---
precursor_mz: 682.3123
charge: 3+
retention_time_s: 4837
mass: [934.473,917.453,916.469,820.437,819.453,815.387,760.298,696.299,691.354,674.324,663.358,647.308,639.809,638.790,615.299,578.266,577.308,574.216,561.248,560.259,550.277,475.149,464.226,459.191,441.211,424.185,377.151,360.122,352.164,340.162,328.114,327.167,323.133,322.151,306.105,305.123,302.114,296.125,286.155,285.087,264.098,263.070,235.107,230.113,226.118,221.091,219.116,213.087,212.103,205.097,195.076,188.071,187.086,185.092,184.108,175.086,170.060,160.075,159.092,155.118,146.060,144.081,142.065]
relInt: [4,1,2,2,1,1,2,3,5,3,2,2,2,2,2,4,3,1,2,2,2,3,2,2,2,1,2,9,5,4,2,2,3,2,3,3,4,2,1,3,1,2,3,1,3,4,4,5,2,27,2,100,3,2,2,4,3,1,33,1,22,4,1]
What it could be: {"NPQTHLKDPDM(+15.99)VWDFW": "near certain"}
PTMs: oxidation on M11 | Calculated mass: 2043.9149 Da | Explained intensity: 43% | Cleavages seen: 10 of 15 | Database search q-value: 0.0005 | Cleavage: one end was not made by the enzyme | Residues the ladder does not order: N1-P2, P9-M11, V12-D14
Annotated peaks: 159.09 is immonium W, 184.11 is a2, 187.09 is y1-H2O, 195.08 is b2-NH3, 205.10 is y1, 212.10 is b2, 322.15 is b3-H2O, 323.13 is b3-NH3, 327.17 is int. PQT, 328.11 is int. DPD, 340.16 is b3, 352.16 is y2, 360.12 is int. PDM(+15.99), 424.19 is b4-NH3, 441.21 is b4, 459.19 is int. PDM(+15.99)V, 464.23 is int. PQTH, 475.15 is int. DPDM(+15.99), 550.28 is a5, 560.26 is b5-H2O, 561.25 is b5-NH3, 577.31 is int. PQTHL, 578.27 is b5, 638.79 is b11-NH3 2+, 647.31 is b11 2+, 663.36 is a6, 674.32 is b6-NH3, 691.35 is b6, 760.30 is int. PDM(+15.99)VWD, 819.45 is b7, 916.47 is b8-H2O, 917.45 is b8-NH3, 934.47 is b8

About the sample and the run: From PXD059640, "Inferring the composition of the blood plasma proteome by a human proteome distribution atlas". The biological source of the sample is Homo sapiens. Protease for the digest: trypsin. Acquisition: HCD on Q Exactive.